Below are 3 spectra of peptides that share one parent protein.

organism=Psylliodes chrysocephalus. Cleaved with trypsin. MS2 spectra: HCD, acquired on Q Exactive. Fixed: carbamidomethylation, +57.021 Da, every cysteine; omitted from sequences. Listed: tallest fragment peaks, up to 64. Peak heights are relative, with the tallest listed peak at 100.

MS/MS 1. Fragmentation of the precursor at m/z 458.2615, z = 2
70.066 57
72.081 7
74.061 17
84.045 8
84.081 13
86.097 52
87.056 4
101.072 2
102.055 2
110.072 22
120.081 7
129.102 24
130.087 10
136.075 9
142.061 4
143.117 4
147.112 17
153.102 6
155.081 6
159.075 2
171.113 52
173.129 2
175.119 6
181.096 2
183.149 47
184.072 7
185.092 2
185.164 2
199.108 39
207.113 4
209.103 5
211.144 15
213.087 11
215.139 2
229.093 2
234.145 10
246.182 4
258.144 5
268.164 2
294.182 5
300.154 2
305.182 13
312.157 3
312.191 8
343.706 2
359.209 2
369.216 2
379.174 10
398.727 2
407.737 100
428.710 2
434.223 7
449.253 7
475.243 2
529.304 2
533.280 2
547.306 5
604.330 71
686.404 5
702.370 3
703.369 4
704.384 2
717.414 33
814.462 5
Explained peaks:
y1: 147.11
y2: 234.15
y3: 305.18
y4: 434.22
y5: 547.31
y6: 604.33
y7: 717.41
y7++: 359.21
y8: 814.46
y8++: 407.74
b2: 199.11
b3: 312.19
b4: 369.22
y1-H2O: 129.10
y1-NH3: 130.09
y4-NH3++: 209.10
y5-H2O: 529.30
y8-H2O++: 398.73
b2-H2O: 181.10
b3-H2O: 294.18
a1: 74.06
a2: 171.11
parent-H2O++: 449.25
internal AS: 159.08
internal PI-CO: 183.15
internal PI: 211.14
internal PIG: 268.16
internal GLE: 300.15
immonium P: 70.07
immonium E-H2O: 84.05
immonium K-NH3: 84.08
immonium L/I: 86.10
immonium E: 102.06
Possible peptides:
- TPIGLEASK, probability 99%

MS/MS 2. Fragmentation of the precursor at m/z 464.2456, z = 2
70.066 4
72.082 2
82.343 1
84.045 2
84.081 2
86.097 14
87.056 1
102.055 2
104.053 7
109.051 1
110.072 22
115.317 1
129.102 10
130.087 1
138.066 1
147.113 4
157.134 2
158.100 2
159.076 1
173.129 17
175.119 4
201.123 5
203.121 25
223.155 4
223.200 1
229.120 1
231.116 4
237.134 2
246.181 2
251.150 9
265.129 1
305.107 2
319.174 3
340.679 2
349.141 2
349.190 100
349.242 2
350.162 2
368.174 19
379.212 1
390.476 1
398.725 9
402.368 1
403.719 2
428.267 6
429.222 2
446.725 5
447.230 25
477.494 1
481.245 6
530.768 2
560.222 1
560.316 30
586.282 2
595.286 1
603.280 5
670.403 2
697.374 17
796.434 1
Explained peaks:
y1: 175.12
y3: 319.17
y4: 447.23
y5: 560.32
y6: 697.37
y6++: 349.19
y7++: 398.73
b2: 231.12
b3: 368.17
y4-H2O: 429.22
y6-NH3++: 340.68
b3-H2O: 350.16
a2: 203.12
internal HL-CO: 223.16
internal VH: 237.13
internal HL: 251.15
immonium V: 72.08
immonium Q-NH3: 84.05
immonium L/I: 86.10
immonium M: 104.05
immonium H: 110.07
Possible peptides:
- MVHLQSGR, probability 99%

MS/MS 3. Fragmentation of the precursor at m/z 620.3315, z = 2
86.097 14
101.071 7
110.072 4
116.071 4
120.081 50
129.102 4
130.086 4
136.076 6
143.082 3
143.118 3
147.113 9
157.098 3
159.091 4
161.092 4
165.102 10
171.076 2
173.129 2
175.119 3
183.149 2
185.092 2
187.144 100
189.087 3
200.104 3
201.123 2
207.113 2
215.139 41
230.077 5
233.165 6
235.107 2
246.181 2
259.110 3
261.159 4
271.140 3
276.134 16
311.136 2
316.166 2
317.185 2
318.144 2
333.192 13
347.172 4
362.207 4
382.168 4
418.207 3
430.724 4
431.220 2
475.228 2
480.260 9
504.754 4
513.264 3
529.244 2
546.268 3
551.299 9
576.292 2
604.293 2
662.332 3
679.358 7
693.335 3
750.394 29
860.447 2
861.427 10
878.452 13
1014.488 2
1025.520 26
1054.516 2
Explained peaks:
y1: 147.11
y2: 333.19
y3: 480.26
y4: 551.30
y5: 679.36
y6: 750.39
y7: 878.45
y8: 1025.52
y8++: 513.26
b2: 215.14
b3: 362.21
y1-H2O: 129.10
y1-NH3: 130.09
y2-NH3: 316.17
y5-NH3: 662.33
y7-NH3: 861.43
y7-NH3++: 431.22
y8-NH3++: 504.75
a2: 187.14
internal QA: 200.10
internal LF-CO: 233.17
internal LF: 261.16
internal AQA: 271.14
internal FQ: 276.13
internal FQA: 347.17
internal AQAF: 418.21
internal FQAQ: 475.23
immonium L/I: 86.10
immonium Q: 101.07
immonium F: 120.08
immonium W: 159.09
Possible peptides:
- TLFQAQAFWK, probability 99%

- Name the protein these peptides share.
  GTP:AMP phosphotransferase, mitochondrial (Adk3, A0A9P0CI29).

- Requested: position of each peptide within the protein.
  TPIGLEASK (47-55), TLFQAQAFWK (92-101), MVHLQSGR (126-133).

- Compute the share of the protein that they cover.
  The peptides include 27 of the 219 residues of the protein (12%).